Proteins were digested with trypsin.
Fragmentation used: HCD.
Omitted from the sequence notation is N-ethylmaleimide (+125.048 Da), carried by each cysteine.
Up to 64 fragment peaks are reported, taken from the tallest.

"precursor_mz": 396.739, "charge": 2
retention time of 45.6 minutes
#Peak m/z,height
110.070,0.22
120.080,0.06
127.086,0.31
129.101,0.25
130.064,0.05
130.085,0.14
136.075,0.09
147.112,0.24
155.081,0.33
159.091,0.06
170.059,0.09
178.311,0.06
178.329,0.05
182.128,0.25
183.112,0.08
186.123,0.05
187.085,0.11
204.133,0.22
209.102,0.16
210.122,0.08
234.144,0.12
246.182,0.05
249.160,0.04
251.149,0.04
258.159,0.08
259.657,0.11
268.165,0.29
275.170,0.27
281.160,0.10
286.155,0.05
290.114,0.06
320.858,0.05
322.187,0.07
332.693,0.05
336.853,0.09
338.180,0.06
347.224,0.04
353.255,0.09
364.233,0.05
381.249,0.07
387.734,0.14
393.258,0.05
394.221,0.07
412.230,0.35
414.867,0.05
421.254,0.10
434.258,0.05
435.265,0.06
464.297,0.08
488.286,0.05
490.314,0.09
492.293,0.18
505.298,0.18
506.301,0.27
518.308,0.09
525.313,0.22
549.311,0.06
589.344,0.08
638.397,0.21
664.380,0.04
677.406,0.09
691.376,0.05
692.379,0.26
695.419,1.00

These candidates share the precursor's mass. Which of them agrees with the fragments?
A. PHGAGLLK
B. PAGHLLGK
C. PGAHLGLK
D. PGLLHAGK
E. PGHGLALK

Option D. b and y ions matched to peaks: 2 for A, 4 for B, 4 for C, 13 for D and 4 for E.

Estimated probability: 99%
Peaks accounted for: 695.42 = y7; 412.23 = y4; 155.08 = b2; 127.09 = a2; 268.17 = b3; 275.17 = y3; 129.10 = y1-18; 147.11 = y1; 525.31 = y5; 110.07 = imm H; 204.13 = y2; 638.40 = y6; 209.10 = int(HA); 130.09 = y1-17; 387.73 = precursor-18^2; 259.66 = b5^2; 421.25 = int(GLLH); 518.31 = b5; 490.31 = a5; 353.26 = a4; 589.34 = b6; 381.25 = b4; 394.22 = y4-18; 322.19 = int(LHA); 186.12 = y2-18; 364.23 = int(LLH); 251.15 = int(LH)